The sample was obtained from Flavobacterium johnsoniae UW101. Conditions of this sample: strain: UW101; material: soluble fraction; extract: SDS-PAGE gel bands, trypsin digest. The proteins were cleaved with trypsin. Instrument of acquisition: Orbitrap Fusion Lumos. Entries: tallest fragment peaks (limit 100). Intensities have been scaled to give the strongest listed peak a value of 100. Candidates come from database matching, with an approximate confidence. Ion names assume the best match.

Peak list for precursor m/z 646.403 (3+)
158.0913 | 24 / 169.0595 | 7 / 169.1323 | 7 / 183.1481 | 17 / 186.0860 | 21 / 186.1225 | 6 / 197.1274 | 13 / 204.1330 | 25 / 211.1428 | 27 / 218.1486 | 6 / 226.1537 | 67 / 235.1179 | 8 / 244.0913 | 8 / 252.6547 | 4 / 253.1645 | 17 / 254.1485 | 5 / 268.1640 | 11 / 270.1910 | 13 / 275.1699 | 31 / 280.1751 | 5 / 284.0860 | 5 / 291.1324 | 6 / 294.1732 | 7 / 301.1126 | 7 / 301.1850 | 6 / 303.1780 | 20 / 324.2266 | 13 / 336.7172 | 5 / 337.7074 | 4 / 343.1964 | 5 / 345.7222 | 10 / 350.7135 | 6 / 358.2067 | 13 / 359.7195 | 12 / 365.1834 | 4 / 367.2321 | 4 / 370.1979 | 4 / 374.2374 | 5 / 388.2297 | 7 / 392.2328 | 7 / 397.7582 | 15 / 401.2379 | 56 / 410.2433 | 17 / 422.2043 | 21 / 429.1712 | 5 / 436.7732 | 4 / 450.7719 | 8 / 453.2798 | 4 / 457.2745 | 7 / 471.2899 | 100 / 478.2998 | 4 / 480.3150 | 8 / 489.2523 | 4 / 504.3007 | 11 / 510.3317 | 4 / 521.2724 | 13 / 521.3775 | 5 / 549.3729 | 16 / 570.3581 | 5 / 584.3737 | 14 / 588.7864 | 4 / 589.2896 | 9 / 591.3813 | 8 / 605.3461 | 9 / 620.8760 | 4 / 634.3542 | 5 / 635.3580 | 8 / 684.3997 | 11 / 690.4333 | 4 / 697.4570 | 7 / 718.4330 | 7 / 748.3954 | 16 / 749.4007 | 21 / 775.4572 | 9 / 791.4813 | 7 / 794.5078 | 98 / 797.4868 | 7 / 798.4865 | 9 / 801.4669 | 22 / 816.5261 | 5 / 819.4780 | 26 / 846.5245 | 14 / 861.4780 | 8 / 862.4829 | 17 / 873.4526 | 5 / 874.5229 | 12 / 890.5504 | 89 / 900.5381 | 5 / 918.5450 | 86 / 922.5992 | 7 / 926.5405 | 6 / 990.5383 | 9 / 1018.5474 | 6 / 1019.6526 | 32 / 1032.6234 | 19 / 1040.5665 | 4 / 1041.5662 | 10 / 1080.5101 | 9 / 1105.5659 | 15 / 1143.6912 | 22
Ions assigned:
* 204.1330 = y(2) +GK
* 275.1699 = y(3) +A
* 374.2374 = y(4) +V
* 471.2899 = y(5) +P
* 584.3737 = y(6) +I
* 697.4570 = y(7) +L
* 794.5078 = y(8) +P
* 397.7582 = y(8)^2
* 922.5992 = y(9) +K
* 1019.6526 = y(10) +P
* 510.3317 = y(10)^2
* 270.1910 = b(2) +LR
* 504.3007 = b(4) +PH
* 252.6547 = b(4)^2
* 605.3461 = b(5) +T
* 303.1780 = b(5)^2
* 718.4330 = b(6) +L
* 359.7195 = b(6)^2
* 819.4780 = b(7) +T
* 410.2433 = b(7)^2
* 918.5450 = b(8) +V
* 1143.6912 = b(10) +PK
* 620.8760 = b(11)^2 +P
* 186.1225 = y(2)-18
* 253.1645 = b(2)-17
* 294.1732 = b(5)-18^2
* 350.7135 = b(6)-18^2
* 801.4669 = b(7)-18
* 401.2379 = b(7)-18^2
* 900.5381 = b(8)-18
* 450.7719 = b(8)-18^2
* 690.4333 = a(6)
* 791.4813 = a(7)
* 890.5504 = a(8)
* 169.1323 = internal-VP-28
* 183.1481 = internal-PL-28
* 197.1274 = internal-VP
* 211.1428 = internal-PL
* 226.1537 = internal-PK
* 235.1179 = internal-PH
* 268.1640 = internal-PVA
* 324.2266 = internal-PLI
* 549.3729 = internal-PKPLI
* 591.3813 = internal-PLIPVA
Sequence: LRPHTLTVPKPLIPVAGK (confidence 99%)
Modifications: none | Chemical formula: C91H157N25O21 | Share of listed intensity explained: 67% | Bonds covered: 14 of 17 | Protein: Nucleotidyl transferase (Fjoh_1064, A5FL23) | Position in protein: 14-31 | Precursor neutral mass: 1936.187 Da | Order not fixed by the main ion series: L1-R2, P3-H4, G17-K18